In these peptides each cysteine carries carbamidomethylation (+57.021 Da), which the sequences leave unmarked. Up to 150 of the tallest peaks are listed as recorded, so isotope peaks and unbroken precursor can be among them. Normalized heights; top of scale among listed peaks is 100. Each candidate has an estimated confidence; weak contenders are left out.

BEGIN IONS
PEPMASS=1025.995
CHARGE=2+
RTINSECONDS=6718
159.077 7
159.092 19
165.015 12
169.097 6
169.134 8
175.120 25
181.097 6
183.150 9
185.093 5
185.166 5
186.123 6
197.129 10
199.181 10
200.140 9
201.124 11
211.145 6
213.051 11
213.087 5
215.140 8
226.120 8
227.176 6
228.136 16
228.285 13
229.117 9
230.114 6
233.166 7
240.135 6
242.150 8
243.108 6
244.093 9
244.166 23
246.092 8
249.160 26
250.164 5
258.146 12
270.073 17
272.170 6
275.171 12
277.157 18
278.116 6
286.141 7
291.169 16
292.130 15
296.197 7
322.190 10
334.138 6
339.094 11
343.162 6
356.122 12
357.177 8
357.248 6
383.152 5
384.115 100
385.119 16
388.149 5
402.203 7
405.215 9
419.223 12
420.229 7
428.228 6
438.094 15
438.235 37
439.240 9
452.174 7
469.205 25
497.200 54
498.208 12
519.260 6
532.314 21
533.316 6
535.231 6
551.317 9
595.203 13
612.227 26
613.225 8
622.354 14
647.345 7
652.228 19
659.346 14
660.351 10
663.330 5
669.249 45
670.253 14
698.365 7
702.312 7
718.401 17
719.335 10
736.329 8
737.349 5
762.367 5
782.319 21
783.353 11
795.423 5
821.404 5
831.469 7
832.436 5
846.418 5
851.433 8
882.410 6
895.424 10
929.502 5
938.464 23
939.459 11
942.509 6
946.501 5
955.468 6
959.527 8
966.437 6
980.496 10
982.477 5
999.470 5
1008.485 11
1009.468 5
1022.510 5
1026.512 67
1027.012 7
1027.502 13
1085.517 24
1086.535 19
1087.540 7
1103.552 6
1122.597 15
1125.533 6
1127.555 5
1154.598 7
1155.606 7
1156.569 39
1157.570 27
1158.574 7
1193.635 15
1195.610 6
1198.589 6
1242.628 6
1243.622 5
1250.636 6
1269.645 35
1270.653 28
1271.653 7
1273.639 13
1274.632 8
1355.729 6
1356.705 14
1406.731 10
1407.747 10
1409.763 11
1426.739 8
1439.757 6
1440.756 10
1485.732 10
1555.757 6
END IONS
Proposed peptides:
#1 DN[-17.0265]GNLDGIIAFSNDAIYQK | leaning
Assigned peaks: b4 = 384.115; b5 = 497.200; b7 = 669.249; y10 = 1156.569; y3 = 438.235; y11 = 1269.645; y11 iso1 = 1270.653; y10 iso1 = 1157.570; b6 = 612.227; a5 = 469.205; y9 = 1085.517; y8 = 938.464; b8 = 782.319; b7-NH3 = 652.228; b3 = 270.073; b4 iso1 = 385.119; y5 = 622.354; b7 iso1 = 670.253; b6-NH3 = 595.203; y2 = 275.171; a4 = 356.122; y2-NH3 = 258.146; b2 = 213.051; y8 iso1 = 939.459; b9 = 895.424; y13 iso1 = 1440.756; y3 iso1 = 439.240; y4 = 551.317; internal IYQ = 405.215; y7 = 851.433; b6 iso1 = 613.225; y10 iso2 = 1158.574; y11 iso2 = 1271.653; internal LDG = 286.141; y13 = 1439.757; internal NLD = 343.162; b10 = 966.437; internal SNDA = 388.149

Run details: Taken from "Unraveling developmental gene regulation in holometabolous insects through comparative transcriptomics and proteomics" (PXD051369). The sample was obtained from Bombyx mori. Conditions of this sample: material: whole animal; time: egg, freshly laid (white); stage: egg. Enzyme: trypsin. Fragmentation was carried out by HCD, with Orbitrap Exploris 480 as the instrument.